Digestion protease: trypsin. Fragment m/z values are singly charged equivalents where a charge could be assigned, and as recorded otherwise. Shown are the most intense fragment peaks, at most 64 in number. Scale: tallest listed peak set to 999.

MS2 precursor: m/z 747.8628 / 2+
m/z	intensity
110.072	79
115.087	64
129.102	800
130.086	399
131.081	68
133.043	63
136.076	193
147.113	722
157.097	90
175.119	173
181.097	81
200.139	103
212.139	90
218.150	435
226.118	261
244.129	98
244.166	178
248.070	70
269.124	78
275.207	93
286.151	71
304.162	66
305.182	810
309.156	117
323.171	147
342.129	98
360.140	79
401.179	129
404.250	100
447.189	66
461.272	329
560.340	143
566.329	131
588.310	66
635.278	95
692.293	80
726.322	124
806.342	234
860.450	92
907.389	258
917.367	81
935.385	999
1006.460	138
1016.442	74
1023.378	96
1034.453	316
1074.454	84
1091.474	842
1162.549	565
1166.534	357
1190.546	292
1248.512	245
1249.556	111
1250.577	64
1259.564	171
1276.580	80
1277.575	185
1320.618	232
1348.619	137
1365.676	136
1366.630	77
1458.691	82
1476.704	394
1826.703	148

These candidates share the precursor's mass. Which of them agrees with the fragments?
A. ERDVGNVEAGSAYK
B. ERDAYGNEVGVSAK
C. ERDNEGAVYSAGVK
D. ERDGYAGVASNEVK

It is B, ERDAYGNEVGVSAK. The number of matched b and y ions is 5 for A, 19 for B, 8 for C and 8 for D.

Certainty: confident
Annotation: 147.113 y1; 218.150 y2; 305.182 y3; 404.250 y4; 461.272 y5; 560.340 y6; 860.450 y9; 1365.676 y13; 286.151 b2; 401.179 b3; 635.278 b5; 692.293 b6; 806.342 b7; 935.385 b8; 1034.453 b9; 1091.474 b10; 1190.546 b11; 1277.575 b12; 1348.619 b13; 129.102 y1-18; 130.086 y1-17; 200.139 y2-18; 269.124 b2-17; 917.367 b8-18; 1016.442 b9-18; 1074.454 b10-17; 1259.564 b12-18; 907.389 a8; 1006.460 a9; 1162.549 a11; 1320.618 a13; 157.097 int(VG); 226.118 int(GVS-18); 244.129 int(GVS); 136.076 Imm-Y